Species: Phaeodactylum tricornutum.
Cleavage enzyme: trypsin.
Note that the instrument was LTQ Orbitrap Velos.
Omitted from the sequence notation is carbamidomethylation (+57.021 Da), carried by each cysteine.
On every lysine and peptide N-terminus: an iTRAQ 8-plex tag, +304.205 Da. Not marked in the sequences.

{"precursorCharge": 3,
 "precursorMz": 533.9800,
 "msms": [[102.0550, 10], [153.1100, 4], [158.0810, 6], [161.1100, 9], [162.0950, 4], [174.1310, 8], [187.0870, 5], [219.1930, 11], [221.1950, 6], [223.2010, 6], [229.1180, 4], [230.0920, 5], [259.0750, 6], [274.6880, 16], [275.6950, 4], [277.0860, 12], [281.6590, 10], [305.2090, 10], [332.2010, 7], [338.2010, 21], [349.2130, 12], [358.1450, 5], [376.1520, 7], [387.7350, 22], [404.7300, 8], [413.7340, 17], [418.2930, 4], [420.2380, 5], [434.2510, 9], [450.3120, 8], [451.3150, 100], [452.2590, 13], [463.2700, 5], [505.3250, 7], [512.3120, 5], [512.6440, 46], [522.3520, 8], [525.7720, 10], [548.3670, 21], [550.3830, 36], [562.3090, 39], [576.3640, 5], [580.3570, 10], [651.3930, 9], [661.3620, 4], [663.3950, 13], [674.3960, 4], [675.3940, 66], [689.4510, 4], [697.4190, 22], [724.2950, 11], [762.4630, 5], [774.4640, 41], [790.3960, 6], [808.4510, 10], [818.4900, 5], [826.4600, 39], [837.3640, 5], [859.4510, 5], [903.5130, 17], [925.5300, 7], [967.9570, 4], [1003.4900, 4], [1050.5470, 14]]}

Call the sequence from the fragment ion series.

With m/z 533.9800 and charge 3+, the precursor has a neutral mass of 1598.918 Da.

y series read C-terminus first; origin at water plus a proton (19.018):
y1 451.3150: +432.2972 = K(+304.21)
y2 550.3830: +99.0680 = V
y3 697.4190: +147.0360 = M(+15.99)
y4 826.4600: +129.0410 = E
y5 925.5300: +99.0700 = V
From the final y ion to the whole peptide (MH+): 674.40 = a gap of unknown composition

The b-ion series, read from the N-terminus, with a start of 1.007 (one proton):
b1 434.2510: +433.2437 = E with the terminal +304.21
b2 562.3090: +128.0580 = Q
b3 675.3940: +113.0850 = L/I
b4 774.4640: +99.0700 = V
b5 903.5130: +129.0490 = E
b6 1050.5470: +147.0340 = M(+15.99)
The whole peptide (MH+ - H2O) lies 531.37 above the last b ion, matching a mass that would fit K(+304.21) + V

The matched peptide reads EQLVEM[+15.9949]VK and has a calculated mass of 1598.916 Da. Caveat: nothing in these steps tells L from I.

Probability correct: 99%
Assigned peaks: 102.0550 imm E, 229.1180 internal VE, 259.0750 internal EM[+15.9949]-H2O, 275.6950 y2 2+, 277.0860 internal EM[+15.9949], 305.2090 intact tag, 349.2130 y3 2+, 376.1520 internal VEM[+15.9949], 404.7300 y4-H2O 2+, 413.7340 y4 2+, 434.2510 b1, 451.3150 y1, 463.2700 y5 2+, 512.6440 prec-CH4SO 3+, 550.3830 y2, 562.3090 b2, 675.3940 b3, 697.4190 y3, 762.4630 y4-CH4SO, 774.4640 b4, 808.4510 y4-H2O, 826.4600 y4, 903.5130 b5, 925.5300 y5, 1050.5470 b6